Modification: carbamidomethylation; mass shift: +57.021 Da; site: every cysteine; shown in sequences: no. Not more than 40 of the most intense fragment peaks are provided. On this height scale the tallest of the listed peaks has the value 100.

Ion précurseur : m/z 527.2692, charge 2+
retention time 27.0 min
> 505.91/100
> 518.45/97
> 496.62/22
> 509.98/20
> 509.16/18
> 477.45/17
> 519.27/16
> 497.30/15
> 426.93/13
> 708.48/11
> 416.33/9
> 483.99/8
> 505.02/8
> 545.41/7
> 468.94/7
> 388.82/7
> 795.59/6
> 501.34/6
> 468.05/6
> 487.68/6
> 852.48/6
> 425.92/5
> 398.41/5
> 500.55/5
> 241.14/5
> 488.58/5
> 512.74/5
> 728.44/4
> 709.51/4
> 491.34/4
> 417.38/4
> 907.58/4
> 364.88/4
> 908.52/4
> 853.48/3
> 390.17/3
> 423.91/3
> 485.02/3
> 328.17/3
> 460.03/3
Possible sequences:
- [Carbamyl]-GTGSYERLK (very likely, 85%)
- something unlisted (long shot, 15%)
PTMs: carbamylation on the N-terminus
Monoisotopic mass: 1052.5251 Da
Error: -1.2 ppm
Backbone bonds with an ion: 7 of 8
Organism: Bacillus subtilis
Observed mass: 1052.524 Da
Matched peaks:
> 505.91/100 unknown
> 518.45/97 precursor-H2O++
> 496.62/22 unknown
> 509.98/20 unknown
> 509.16/18 b_5
> 477.45/17 y_8++
> 519.27/16 unknown
> 497.30/15 unknown
> 426.93/13 y_7++
> 708.48/11 y_5
> 416.33/9 y_3
> 483.99/8 unknown
> 505.02/8 unknown
> 545.41/7 y_4
> 468.94/7 unknown
> 388.82/7 unknown
> 795.59/6 y_6
> 501.34/6 unknown
> 468.05/6 unknown
> 487.68/6 unknown
> 852.48/6 y_7
> 425.92/5 unknown
> 398.41/5 unknown
> 500.55/5 unknown
> 241.14/5 b_3-H2O
> 488.58/5 unknown
> 512.74/5 unknown
> 728.44/4 unknown
> 709.51/4 y_5 iso1
> 491.34/4 b_5-H2O
> 417.38/4 unknown
> 907.58/4 b_8
> 364.88/4 unknown
> 908.52/4 unknown
> 853.48/3 y_7 iso1
> 390.17/3 unknown
> 423.91/3 unknown
> 485.02/3 unknown
> 328.17/3 b_4-H2O
> 460.03/3 unknown

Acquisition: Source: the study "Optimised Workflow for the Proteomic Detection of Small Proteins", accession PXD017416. The sample was prepared from Bacillus subtilis subsp. subtilis str. 168. The peptides come from proteins digested with trypsin. Precursor fragmentation: CID. Expect fragment mass errors of up to 0.5 m/z.